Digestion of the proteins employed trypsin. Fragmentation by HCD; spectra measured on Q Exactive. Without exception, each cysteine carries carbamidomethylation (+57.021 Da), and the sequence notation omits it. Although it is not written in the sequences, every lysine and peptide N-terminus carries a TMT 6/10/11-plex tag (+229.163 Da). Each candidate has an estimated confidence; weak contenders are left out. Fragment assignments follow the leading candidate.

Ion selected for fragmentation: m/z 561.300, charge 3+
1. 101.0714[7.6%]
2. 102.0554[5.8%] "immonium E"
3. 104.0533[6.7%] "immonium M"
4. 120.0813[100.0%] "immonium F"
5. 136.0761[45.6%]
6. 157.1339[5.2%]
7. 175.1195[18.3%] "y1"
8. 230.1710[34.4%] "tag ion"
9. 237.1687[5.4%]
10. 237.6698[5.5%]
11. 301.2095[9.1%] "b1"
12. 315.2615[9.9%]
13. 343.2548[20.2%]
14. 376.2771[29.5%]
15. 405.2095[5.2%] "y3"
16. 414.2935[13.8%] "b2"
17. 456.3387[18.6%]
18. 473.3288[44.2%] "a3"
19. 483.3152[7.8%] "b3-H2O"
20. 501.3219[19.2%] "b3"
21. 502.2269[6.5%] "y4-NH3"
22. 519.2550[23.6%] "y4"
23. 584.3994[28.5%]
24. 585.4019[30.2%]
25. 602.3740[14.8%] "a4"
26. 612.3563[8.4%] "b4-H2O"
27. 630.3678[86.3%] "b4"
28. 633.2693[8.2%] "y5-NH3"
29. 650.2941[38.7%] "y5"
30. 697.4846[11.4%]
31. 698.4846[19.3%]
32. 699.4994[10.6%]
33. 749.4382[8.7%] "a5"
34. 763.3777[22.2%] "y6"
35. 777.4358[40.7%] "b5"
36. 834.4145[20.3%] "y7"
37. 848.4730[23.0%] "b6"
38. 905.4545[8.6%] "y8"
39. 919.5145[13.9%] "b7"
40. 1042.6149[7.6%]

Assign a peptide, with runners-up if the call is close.
1. ALSEFAALMNTER - 99%

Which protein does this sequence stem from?
CD109 antigen (CD109, Q6YHK3), residues 1190 to 1202.

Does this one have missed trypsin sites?
Count: 0.

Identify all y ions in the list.
y1, y3, y4, y5, y6, y7 and y8.

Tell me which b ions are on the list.
b1, b2, b3, b4, b5, b6 and b7.